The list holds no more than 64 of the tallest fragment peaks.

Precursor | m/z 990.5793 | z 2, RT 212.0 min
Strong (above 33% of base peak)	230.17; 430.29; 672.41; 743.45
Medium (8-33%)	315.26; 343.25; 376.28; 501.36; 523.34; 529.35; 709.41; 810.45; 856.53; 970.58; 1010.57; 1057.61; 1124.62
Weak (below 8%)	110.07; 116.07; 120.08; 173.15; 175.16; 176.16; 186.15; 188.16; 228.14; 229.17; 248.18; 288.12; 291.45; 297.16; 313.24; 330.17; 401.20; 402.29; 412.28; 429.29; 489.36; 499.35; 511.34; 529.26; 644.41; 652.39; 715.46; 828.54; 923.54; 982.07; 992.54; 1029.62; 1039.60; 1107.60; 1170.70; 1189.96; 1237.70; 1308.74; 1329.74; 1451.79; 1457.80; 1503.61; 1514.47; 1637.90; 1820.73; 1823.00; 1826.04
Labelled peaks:
376.28  y1
523.34  y2
652.39  y3
709.41  y4
810.45  y5
923.54  y6
1010.57  y7
1124.62  y8
1237.70  y9
1308.74  y10
1451.79  y11
1637.90  y13
343.25  b1
430.29  b2
529.35  b3
672.41  b4
743.45  b5
856.53  b6
970.58  b7
1057.61  b8
1170.70  b9
1457.80  b12
412.28  b2-H2O
511.34  b3-H2O
1039.60  b8-H2O
315.26  a1
402.29  a2
501.36  a3
644.41  a4
715.46  a5
828.54  a6
1029.62  a8
982.07  precursor-NH3++
228.14  LN internal
288.12  TGE internal
330.17  SVE(me) internal
401.20  SVE(me)A internal
120.08  imm F
230.17  intact tag
Best candidate: (tmt)-LSVE(me)ALNSLTGEFK(tmt) (very likely)
Formula: C84[13C]8H152N18[15N]2O27; Calculated monoisotopic mass: 1979.1345 Da; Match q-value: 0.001; Organism: Mus musculus; Neutral mass: 1979.144 Da; Order not shown by the fragments: none

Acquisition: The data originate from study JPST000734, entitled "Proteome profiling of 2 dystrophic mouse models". Sample from Mus musculus. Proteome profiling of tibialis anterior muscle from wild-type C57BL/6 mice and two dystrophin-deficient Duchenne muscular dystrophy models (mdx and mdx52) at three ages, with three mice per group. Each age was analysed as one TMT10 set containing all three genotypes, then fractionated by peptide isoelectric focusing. The protein sample was treated with trypsin for digestion. Which instrument and fragmentation? Q Exactive and HCD.